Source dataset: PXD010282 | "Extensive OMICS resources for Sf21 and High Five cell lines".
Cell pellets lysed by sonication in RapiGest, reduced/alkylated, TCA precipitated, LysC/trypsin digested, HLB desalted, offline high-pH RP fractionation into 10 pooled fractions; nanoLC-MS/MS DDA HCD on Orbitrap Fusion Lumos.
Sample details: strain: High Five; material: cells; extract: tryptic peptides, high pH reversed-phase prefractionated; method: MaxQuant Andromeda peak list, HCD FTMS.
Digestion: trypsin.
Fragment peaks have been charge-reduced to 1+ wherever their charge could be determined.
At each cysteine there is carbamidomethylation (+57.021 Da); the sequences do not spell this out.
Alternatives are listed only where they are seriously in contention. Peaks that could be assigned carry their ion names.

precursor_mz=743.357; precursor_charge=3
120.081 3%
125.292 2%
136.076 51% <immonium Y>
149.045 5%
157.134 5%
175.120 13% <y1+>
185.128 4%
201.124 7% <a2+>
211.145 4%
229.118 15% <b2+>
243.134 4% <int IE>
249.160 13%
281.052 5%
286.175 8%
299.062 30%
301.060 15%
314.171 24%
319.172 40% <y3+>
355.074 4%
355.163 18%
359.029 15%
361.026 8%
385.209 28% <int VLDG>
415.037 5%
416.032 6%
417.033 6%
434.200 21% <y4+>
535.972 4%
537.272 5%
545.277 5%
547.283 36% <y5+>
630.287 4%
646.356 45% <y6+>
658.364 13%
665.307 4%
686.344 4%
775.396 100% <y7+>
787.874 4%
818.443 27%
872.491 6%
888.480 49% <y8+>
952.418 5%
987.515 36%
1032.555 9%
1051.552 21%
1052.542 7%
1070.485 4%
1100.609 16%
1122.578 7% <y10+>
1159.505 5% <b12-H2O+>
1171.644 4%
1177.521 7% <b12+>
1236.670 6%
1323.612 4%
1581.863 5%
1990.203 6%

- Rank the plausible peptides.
  IDTSSLGDSTEAYIEVLDGSR, probability 0.99